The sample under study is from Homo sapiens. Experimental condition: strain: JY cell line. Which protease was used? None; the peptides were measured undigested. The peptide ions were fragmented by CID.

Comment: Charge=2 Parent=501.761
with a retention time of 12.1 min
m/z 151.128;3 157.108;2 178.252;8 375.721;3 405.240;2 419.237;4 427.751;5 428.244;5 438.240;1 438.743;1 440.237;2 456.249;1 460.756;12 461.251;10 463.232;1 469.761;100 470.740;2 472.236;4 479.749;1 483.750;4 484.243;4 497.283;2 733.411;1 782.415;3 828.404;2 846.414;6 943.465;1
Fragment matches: 375.721 b7++, 419.237 b8++, 469.761 p-CH4SO++, 497.283 b5+, 733.411 b7-NH3+, 782.415 y8-CH4SO+, 828.404 y8-H2O+, 846.414 y8+
Match: RPTAAPRSM[Oxidation] [probable]
Formula: C40H71N15O13S
Cleavages seen: 4 of 8
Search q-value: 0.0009
Organism: Homo sapiens
Order not fixed by the main ion series: P2-A5, P6-R7